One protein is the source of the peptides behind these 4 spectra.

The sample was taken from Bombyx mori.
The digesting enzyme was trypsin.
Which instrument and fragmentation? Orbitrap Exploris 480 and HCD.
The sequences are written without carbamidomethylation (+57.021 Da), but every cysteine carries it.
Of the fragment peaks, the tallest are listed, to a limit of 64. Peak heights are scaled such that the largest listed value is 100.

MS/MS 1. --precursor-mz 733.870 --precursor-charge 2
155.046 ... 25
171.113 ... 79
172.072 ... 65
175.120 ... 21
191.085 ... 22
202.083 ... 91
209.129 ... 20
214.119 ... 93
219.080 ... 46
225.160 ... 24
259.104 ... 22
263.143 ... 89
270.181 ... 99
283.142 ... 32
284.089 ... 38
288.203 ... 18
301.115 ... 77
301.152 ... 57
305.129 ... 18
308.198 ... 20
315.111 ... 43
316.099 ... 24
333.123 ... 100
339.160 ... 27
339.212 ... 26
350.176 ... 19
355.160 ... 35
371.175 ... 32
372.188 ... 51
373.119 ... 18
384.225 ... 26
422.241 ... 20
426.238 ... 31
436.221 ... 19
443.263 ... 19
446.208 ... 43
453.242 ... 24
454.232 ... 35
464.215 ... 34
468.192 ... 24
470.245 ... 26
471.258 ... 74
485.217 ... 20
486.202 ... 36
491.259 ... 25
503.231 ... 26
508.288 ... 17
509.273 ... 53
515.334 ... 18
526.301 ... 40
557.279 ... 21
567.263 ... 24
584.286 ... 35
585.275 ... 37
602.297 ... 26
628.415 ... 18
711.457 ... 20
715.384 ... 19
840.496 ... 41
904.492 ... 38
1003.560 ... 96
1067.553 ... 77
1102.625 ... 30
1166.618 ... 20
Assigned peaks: 155.05 -> b2-NH3 | 172.07 -> b2 | 175.12 -> y1 | 284.09 -> b3-NH3 | 288.20 -> y2 | 301.12 -> b3 | 515.33 -> y4 | 628.42 -> y5 | 840.50 -> y7-CH4SO | 904.49 -> y7 | 1003.56 -> y8-CH4SO | 1067.55 -> y8 | 1102.63 -> y9-CH4SO | 1166.62 -> y9
Leading candidate: GNEVYEM[+15.9949]LNILR
Certainty: firm, 99%

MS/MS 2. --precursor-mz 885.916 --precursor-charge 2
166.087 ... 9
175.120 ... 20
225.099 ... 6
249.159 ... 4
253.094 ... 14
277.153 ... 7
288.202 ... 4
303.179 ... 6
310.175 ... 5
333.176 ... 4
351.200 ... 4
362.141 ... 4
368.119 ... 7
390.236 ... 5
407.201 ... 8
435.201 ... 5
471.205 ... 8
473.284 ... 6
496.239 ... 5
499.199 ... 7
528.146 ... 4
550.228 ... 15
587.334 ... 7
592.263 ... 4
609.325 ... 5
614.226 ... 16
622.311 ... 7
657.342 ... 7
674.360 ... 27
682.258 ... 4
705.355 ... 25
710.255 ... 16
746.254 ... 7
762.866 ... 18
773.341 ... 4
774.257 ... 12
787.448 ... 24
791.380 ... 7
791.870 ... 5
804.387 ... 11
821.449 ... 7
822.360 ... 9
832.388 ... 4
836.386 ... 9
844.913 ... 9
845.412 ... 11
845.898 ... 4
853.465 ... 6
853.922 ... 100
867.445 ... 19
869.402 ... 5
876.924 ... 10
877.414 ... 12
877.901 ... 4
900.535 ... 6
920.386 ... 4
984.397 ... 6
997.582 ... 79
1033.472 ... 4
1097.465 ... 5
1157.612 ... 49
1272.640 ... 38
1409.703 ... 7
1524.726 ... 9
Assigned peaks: 175.12 -> y1 | 225.10 -> int(DH-CO) | 253.09 -> int(DH) | 303.18 -> y2 | 362.14 -> b3 | 368.12 -> int(DHD) | 435.20 -> b4-CH4SO | 471.21 -> a4 | 473.28 -> y4 | 499.20 -> b4 | 550.23 -> b5-CH4SO | 587.33 -> y5 | 614.23 -> b5 | 657.34 -> y6-NH3 | 674.36 -> y6 | 705.36 -> y12²⁺ | 710.26 -> b6-CH4SO | 762.87 -> y13²⁺ | 774.26 -> b6 | 787.45 -> y7 | 804.39 -> y14-CH4SO²⁺ | 836.39 -> y14²⁺ | 853.92 -> p-CH4SO²⁺ | 876.92 -> p-H2O²⁺ | 877.41 -> p-NH3²⁺ | 900.54 -> y8 | 984.40 -> b8 | 997.58 -> y9 | 1157.61 -> y10 | 1272.64 -> y11 | 1409.70 -> y12 | 1524.73 -> y13
Leading candidate: VM[+15.9949]DHDCPILSNAVQR
Certainty: firm, 99%

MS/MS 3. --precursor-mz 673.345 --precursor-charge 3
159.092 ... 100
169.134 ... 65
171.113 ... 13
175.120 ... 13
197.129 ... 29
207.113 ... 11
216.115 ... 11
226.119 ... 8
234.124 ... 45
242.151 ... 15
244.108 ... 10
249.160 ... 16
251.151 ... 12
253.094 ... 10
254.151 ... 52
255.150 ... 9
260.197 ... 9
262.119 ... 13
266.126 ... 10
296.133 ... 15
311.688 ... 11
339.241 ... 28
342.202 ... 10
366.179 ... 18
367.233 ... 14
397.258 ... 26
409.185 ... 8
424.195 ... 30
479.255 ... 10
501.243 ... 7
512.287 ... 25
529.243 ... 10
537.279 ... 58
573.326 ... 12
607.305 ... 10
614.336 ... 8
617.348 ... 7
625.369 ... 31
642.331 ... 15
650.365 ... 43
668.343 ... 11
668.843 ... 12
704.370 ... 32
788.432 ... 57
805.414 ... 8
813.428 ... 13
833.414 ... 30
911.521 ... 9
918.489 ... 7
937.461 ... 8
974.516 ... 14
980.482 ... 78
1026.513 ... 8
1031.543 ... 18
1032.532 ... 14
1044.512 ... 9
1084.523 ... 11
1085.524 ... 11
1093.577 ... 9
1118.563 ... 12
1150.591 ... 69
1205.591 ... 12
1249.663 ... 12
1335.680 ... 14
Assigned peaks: 159.09 -> imm. W | 260.20 -> y2 | 296.13 -> b3 | 366.18 -> int(LDH) | 397.26 -> y3 | 424.20 -> b4 | 512.29 -> y4 | 529.24 -> int(YLDH) | 537.28 -> b5 | 625.37 -> y5 | 650.37 -> b6 | 788.43 -> y6 | 813.43 -> b7 | 974.52 -> y7 | 1026.51 -> b10-H2O | 1031.54 -> y8 | 1044.51 -> b10 | 1118.56 -> y9 | 1205.59 -> y10
Leading candidate: ASHQLIYSSGWYLDHLK
Certainty: firm, 99%

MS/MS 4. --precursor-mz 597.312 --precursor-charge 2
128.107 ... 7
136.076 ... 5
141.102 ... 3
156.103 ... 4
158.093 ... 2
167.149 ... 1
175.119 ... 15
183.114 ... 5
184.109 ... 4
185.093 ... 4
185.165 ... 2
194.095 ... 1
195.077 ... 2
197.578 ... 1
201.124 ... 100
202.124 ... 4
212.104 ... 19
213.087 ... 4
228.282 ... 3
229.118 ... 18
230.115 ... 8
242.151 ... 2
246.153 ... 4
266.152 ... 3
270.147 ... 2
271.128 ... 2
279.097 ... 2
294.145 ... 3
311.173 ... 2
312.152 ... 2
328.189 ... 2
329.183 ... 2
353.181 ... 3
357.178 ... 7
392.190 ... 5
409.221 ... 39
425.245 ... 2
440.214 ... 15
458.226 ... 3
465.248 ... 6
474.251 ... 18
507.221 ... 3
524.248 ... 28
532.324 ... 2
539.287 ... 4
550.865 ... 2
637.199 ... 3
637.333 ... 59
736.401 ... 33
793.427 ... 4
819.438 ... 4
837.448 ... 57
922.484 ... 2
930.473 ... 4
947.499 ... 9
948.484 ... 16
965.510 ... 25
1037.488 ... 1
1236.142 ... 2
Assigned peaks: 136.08 -> imm. Y | 158.09 -> y1-NH3 | 175.12 -> y1 | 201.12 -> a2 | 212.10 -> int(QT-H2O) | 229.12 -> b2 | 230.12 -> int(QT) | 242.15 -> int(IQ) | 279.10 -> int(DY) | 328.19 -> int(VID) | 329.18 -> a3 | 357.18 -> b3 | 392.19 -> y3-NH3 | 409.22 -> y3 | 440.21 -> b4-H2O | 458.23 -> b4 | 474.25 -> y8-H2O²⁺ | 507.22 -> y4-NH3 | 524.25 -> y4 | 539.29 -> b5-H2O | 637.33 -> y5 | 736.40 -> y6 | 819.44 -> y7-H2O | 837.45 -> y7 | 947.50 -> y8-H2O | 965.51 -> y8
Leading candidate: DIQTVIDYAR
Certainty: firm, 99%

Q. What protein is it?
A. Beta-hexosaminidase (BmGlcNAcase2, A4PHN7).

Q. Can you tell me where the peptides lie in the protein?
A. VMDHDCPILSNAVQR (60-74), DIQTVIDYAR (252-261), GNEVYEMLNILR (406-417), ASHQLIYSSGWYLDHLK (418-434).

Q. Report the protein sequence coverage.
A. 54 out of 536 residues (10%).